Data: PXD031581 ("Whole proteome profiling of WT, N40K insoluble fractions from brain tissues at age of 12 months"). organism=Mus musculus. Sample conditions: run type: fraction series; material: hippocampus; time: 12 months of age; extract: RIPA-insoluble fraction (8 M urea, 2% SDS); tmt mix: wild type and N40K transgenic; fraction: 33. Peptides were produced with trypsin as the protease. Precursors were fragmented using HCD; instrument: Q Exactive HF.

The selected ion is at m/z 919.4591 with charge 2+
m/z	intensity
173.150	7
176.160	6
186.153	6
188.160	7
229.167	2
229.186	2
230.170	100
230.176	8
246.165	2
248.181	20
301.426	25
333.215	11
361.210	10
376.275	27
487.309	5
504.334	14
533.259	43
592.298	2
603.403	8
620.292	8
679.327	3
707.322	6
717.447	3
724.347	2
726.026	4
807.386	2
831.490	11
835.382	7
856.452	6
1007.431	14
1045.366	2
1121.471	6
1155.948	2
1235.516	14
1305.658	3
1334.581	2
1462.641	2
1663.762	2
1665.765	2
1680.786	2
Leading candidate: [TMT6plex]-MGDSSQGDNNVQK[TMT6plex]
Certainty: 0.99
Formula: C68[13C]8H126N20[15N]2O28S
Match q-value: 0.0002
Protein: Ubiquitin-protein ligase E3A (Ube3a, O08759)
Protein positions: 209-221
Taxon: Mus musculus
Neutral mass: 1836.904 Da
Order not fixed by the main ion series: G2-D3, G7-D8
Labelled peaks: 230.170 intact tag | 333.215 a1 | 361.210 b1 | 376.275 y1 | 487.309 y2-NH3 | 504.334 y2 | 533.259 b3 | 592.298 a4 | 603.403 y3 | 620.292 b4 | 679.327 a5 | 707.322 b5 | 717.447 y4 | 807.386 a6 | 831.490 y5 | 835.382 b6 | 1007.431 b8 | 1121.471 b9 | 1235.516 b10 | 1305.658 y10 | 1334.581 b11 | 1462.641 b12